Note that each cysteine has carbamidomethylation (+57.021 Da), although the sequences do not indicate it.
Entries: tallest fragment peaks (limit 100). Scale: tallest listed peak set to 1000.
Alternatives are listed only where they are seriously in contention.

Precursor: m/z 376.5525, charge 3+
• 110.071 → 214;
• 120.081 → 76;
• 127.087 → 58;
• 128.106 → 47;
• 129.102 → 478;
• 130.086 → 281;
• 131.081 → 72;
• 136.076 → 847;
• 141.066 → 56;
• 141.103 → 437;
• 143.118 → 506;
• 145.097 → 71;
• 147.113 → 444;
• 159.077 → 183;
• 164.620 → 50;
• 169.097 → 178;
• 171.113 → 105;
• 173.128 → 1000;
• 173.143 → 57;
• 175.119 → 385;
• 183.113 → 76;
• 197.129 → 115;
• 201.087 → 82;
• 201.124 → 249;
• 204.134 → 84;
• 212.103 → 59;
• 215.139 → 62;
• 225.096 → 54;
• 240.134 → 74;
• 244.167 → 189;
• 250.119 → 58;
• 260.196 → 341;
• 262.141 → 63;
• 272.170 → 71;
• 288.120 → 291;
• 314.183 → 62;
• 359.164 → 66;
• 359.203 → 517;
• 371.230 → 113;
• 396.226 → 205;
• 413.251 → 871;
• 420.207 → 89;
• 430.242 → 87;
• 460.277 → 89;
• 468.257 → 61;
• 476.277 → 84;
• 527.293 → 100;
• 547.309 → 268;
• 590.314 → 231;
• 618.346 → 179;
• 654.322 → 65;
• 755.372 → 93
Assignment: KQVGPASAEIK
Confidence: 0.99
Other candidates: -
Mods: none
Formula: C49H86N14O16
Precursor mass error: +0.9 ppm
Explained intensity: 35%
Source protein: Protein disulfide-isomerase (A0A3Q7HIP9)
Protein positions: 968-978
Taxon: Solanum lycopersicum
Precursor neutral mass: 1126.636 Da
Identified fragments:
ion	m/z
b4	413.251
y1-H2O	129.102
y1	147.113
y2	260.196
internal SAE	288.120
y1-NH3	130.086
y5	547.309
b4-NH3	396.226
y6	618.346
y3-H2O	371.230
y4	460.277
b2-H2O++	120.081
b2-NH3	240.134

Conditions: Origin (species): Solanum lycopersicum. The sample: strain: Micro-Tom; material: stamens from 10 mm floral buds. The peptides result from digestion with trypsin. Mass spectrometer: Q Exactive.